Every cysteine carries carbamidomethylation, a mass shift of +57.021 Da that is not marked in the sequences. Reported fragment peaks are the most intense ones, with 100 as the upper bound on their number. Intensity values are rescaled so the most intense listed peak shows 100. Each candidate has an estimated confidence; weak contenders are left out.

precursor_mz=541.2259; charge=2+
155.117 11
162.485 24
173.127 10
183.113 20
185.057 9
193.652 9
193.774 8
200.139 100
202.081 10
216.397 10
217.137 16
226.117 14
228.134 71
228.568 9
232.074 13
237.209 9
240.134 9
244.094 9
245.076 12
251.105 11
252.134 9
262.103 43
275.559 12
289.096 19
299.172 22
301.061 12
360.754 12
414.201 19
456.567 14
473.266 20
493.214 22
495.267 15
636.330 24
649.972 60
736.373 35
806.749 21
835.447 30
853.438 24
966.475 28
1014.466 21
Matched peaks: 200.139 is a_2 | 228.134 is b_2 | 244.094 is y_2-H2O | 245.076 is y_2-NH3 | 262.103 is y_2 | 299.172 is b_3 | 414.201 is b_4
Call: NLADYENDQ
Match probability: 95%
Modified residues: none
Calculated mass: 1080.4360 Da
Precursor mass error: +1.2 ppm
Intensity explained: 33%
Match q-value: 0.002
Observed mass: 1080.437 Da
Order not fixed by the main ion series: N1-L2, Y5-N7, D8-Q9

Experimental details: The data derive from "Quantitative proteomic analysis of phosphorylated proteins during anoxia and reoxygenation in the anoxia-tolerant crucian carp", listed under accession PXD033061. Species: Carassius carassius. Sample details: material: brain; extract: phosphopeptides (TiO2 enrichment). Cleaved with trypsin. MS instrument: Q Exactive.